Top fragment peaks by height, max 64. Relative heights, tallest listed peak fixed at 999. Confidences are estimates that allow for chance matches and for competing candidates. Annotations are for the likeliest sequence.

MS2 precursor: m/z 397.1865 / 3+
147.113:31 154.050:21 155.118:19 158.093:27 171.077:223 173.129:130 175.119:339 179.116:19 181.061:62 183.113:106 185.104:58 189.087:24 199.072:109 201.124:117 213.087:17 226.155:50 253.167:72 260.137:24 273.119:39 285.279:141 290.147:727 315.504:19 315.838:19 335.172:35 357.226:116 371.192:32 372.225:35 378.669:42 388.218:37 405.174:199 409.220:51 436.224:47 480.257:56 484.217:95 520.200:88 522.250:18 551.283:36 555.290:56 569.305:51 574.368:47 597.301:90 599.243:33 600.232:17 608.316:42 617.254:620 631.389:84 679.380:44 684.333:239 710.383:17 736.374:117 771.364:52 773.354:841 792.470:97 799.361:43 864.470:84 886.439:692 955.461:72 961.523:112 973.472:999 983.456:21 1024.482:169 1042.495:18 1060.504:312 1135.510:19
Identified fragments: [(158.093, "y1-17"), (173.129, "internal SL-28"), (175.119, "y1"), (183.113, "internal SL-18"), (189.087, "a2"), (199.072, "b2-18"), (201.124, "internal SL"), (213.087, "internal PD"), (273.119, "y2-17"), (290.147, "y2"), (357.226, "internal SLR"), (378.669, "y6-17^2+"), (405.174, "y3"), (484.217, "internal RPDD"), (520.200, "y4"), (555.290, "b5-18"), (599.243, "y5-18"), (600.232, "y5-17"), (617.254, "y5"), (773.354, "y6"), (886.439, "y7"), (955.461, "y8-18"), (973.472, "y8"), (1042.495, "y9-18"), (1060.504, "y9")]
Best hit: ESSLRPDDDR
Certainty: 0.99
Molecular formula: C46H76N16O21
Bond coverage: 9 of 9
Species: Mus musculus

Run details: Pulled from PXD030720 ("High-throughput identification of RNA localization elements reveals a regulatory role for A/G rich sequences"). This one is from Mus musculus. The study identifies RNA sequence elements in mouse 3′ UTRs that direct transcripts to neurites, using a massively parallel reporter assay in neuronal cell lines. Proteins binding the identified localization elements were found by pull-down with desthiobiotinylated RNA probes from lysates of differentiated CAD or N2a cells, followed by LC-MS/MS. The sample: material: RNA pull-down eluate from differentiated neuronal cell lysate; extract: desthiobiotinylated RNA affinity purification. Digestion enzyme: trypsin. Analysis was carried out on Q Exactive HF. These are deconvoluted peaks, so an ion of higher charge, the precursor included, can appear at its 1+ m/z.